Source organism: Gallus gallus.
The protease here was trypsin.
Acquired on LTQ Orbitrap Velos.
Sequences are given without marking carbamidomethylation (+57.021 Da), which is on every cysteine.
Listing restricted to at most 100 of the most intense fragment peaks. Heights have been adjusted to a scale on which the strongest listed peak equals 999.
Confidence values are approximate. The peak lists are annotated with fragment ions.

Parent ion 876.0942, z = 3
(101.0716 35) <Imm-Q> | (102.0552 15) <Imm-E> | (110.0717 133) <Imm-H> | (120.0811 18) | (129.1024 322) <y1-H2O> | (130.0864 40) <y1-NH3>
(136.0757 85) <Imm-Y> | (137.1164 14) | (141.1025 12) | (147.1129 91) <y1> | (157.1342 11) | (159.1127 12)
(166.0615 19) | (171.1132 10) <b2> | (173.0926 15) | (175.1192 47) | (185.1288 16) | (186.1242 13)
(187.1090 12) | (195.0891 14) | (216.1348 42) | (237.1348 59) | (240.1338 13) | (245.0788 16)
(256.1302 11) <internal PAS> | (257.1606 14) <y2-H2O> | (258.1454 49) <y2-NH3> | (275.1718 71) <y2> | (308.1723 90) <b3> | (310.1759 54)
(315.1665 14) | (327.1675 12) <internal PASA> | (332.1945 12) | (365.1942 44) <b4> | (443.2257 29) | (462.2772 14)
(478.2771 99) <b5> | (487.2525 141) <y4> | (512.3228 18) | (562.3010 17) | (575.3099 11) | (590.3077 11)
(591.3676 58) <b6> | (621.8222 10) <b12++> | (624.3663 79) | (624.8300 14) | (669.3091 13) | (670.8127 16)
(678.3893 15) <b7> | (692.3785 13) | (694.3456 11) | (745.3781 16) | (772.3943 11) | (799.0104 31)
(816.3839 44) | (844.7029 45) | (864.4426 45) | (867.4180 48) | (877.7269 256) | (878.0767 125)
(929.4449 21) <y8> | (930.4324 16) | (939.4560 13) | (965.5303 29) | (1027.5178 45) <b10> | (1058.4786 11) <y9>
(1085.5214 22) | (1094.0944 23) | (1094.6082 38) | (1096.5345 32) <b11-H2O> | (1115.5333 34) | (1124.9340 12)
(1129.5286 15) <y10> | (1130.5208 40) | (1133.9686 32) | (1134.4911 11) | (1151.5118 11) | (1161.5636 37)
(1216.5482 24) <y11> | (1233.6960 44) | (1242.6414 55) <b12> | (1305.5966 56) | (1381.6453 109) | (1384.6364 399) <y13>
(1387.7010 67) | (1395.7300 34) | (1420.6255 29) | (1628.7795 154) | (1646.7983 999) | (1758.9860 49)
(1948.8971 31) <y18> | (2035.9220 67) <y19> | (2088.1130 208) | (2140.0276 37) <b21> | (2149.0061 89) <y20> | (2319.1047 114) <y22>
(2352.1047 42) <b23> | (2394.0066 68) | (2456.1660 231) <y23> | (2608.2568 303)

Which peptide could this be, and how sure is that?
LGHGLLSGEYSKPASAEGEQQPDQK [secure, 99%]

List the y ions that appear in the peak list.
y1, y2, y4, y8, y9, y10, y11, y13, y18, y19, y20, y22 and y23.

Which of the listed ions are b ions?
b2, b3, b4, b5, b6, b7, b10, b12, b21 and b23.

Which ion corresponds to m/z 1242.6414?
m/z 1242.6414 is assigned as b12, that is, the first 12 residues (LGHGLLSGEYSK), charge 1+.